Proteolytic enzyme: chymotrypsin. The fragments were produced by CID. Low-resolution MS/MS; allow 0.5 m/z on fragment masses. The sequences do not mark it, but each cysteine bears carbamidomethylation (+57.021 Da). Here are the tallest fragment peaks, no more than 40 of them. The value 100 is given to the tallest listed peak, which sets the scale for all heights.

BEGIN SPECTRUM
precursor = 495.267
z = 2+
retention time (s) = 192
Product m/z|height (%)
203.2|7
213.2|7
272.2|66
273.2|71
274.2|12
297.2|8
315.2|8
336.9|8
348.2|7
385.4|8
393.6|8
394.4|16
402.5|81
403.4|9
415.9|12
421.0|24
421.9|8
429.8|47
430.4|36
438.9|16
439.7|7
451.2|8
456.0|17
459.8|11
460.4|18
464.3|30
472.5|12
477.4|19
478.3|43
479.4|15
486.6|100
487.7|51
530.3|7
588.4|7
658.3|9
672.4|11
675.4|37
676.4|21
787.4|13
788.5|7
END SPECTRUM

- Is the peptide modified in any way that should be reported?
  No, none.

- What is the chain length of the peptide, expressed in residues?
  9 residues.

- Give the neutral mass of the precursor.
  988.519 Da, where the mass equals 2 times (m/z − 1.00728).

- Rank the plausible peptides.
  ADKSKQEAL (near certain, 99%)

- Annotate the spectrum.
  486.6 precursor-H2O++, 402.5 y7++, 429.8 b8++, 675.4 y6, 676.4 y6 13C, 460.4 y4, 394.4 b7++, 787.4 b7, 459.8 y8++, 658.3 b6, 315.2 b3, 297.2 b3-H2O, 530.3 b5, 788.5 b7 13C, 588.4 y5, 203.2 y2

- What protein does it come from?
  F-actin-capping protein subunit beta (CAPZB, P47756), residues 250 to 258.

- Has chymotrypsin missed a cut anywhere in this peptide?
  No site was missed.

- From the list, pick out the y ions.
  y2, y4, y5, y6, y7 and y8.